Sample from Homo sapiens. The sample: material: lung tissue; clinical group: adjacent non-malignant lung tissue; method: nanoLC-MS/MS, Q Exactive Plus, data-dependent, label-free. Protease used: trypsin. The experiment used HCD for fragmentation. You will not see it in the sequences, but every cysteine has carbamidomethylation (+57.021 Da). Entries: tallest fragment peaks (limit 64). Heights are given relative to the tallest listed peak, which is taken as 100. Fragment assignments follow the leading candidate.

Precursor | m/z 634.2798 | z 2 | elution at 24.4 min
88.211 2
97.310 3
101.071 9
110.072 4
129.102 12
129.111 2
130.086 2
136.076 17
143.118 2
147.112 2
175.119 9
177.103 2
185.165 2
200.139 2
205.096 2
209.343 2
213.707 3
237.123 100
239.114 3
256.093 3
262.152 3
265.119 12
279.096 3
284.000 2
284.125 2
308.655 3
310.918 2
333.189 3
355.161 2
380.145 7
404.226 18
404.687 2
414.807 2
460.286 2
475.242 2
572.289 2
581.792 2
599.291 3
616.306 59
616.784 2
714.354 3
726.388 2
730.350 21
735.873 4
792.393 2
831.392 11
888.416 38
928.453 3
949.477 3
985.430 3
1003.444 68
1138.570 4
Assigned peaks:
imm. Y 136.08
y1 175.12
a2 237.12
y2 262.15
b2 265.12
int YN[Deamidated] 279.10
int PDA 284.13
y6²⁺ 308.66
y3 333.19
int PDAA 355.16
b3 380.15
y4 404.23
y6 616.31
y7 730.35
y8 831.39
y9 888.42
y10-H2O 985.43
y10 1003.44
Best match: TYN[Deamidated]GTNPDAASR (prob. 99%)
Modified residues: deamidation on N3 | Elemental formula: C51H78N16O22 | Calculated mass: 1266.5477 Da | Mass error: -2.1 ppm | From protein: Tetraspanin-3 (TSPAN3, O60637) | Protein positions: 125-136 | Observed mass: 1266.545 Da